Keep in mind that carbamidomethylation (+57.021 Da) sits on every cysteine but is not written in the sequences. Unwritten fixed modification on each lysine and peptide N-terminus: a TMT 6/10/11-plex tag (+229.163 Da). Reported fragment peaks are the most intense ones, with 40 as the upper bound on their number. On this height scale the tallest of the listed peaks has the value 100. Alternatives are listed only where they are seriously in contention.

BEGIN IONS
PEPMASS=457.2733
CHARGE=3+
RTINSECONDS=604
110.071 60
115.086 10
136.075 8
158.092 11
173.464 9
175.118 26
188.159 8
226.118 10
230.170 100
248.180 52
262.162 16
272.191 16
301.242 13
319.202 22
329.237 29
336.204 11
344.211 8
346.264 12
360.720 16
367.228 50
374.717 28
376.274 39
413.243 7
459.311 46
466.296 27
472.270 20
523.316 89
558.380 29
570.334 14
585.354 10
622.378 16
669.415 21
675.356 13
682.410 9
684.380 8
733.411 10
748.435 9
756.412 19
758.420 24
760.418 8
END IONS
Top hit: HVGPQVM[Oxidation]K [95%]
PTMs: oxidation on M7 | Calculated mass: 1368.7953 Da | Mass error: +2.0 ppm | Bond coverage: 5 of 7 | Source protein: Uncharacterized protein (CTHT_0040070, G0S8R5) | Measured neutral mass: 1368.798 Da | Stretches of unproven order: P4-Q5, V6-M7
Explained peaks:
ion	m/z
y1+	376.274
y3+	622.378
b1+	367.228
b2+	466.296
b3+	523.316
b3++	262.162
b5+	748.435
b5++	374.717
y2-CH4SO+	459.311
y3-CH4SO+	558.380
y4-NH3+	733.411
Imm-H	110.071
intact tag	230.170

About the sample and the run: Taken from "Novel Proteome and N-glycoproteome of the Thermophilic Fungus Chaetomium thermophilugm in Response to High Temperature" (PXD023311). Species: Thermochaetoides thermophila. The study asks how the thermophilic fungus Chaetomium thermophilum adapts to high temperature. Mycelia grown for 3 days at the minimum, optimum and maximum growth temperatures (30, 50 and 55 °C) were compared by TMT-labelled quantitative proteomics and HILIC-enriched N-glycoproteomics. Sample details: strain: CGMCC 3.17990; material: mycelium; medium: CCM medium; time: 3 days growth; temperature: 30, 50 and 55 °C mixed in one TMT set; fraction: 14. enzyme=trypsin. The peptide ions were fragmented by HCD; the mass spectrometer was Q Exactive Plus.